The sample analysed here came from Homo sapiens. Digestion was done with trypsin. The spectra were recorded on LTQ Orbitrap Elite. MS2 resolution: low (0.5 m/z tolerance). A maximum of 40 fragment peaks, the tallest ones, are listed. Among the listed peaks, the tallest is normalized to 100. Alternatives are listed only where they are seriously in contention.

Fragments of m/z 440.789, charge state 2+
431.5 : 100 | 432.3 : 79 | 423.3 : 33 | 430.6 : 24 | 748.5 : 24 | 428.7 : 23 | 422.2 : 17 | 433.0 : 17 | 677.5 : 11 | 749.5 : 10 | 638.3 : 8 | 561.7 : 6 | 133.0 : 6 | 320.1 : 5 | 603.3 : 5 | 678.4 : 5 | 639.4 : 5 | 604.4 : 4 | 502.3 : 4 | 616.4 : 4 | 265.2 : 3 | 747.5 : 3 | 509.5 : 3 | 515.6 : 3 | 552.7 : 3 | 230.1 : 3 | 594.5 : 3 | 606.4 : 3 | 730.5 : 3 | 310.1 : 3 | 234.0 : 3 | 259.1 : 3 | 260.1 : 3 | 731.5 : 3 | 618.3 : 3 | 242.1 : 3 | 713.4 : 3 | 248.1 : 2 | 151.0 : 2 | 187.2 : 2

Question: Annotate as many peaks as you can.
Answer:
151.0  y1
265.2  y2
606.4  y5
677.5  y6
748.5  y7
616.4  b6
187.2  b2-NH3
713.4  b7-NH3
431.5  prec-H2O++
678.4  y6 iso1
749.5  y7 iso1

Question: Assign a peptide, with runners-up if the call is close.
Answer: K(+4.03)AAEVLNK(+4.03)
Conf.: firm

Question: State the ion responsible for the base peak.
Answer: m/z 431.5 = prec-H2O++; the whole peptide after loss of water.

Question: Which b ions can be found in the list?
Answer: b6.

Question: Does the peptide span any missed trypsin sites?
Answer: Missed sites: 0.